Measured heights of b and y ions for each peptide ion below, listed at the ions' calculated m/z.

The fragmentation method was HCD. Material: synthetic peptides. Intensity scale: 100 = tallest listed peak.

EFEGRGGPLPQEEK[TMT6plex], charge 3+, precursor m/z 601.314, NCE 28
277.118	2	b2+
376.276	13	y1+
381.713	3	y4++
415.693	2	b8++
430.240	100	y5++
472.235	3	b9++
505.318	20	y2+
520.762	3	b10++
634.361	32	y3+
698.891	5	y11++
733.326	3	b7+
762.419	9	y4+
763.412	12	y12++
859.472	13	y5+
943.463	30	b9+

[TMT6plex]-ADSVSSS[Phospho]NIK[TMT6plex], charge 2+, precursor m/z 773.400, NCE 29
301.207	24	b1+
376.276	100	y1+
416.234	96	b2+
489.360	15	y2+
503.266	28	b3+
602.335	35	b4+
689.367	30	b5+
944.465	18	y6+
1130.566	16	y8+
1170.524	11	b9+

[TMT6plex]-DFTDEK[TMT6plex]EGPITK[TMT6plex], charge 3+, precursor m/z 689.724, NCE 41
345.197	80	b1+
376.276	53	y1+
477.323	65	y2+
492.266	23	b2+
590.407	8	y3+
593.313	18	b3+
597.824	18	b6++
615.895	19	y7++
662.345	31	b7++
680.416	35	y8++
687.460	38	y4+
690.856	28	b8++
708.340	100	b4+
737.930	6	y9++
739.382	12	b9++
744.482	71	y5+
788.453	8	y10++
795.924	12	b10++
837.383	32	b5+
846.448	4	b11++
861.988	14	y11++
873.524	28	y6+
1194.641	5	b6+
1323.683	4	b7+
1380.705	3	b8+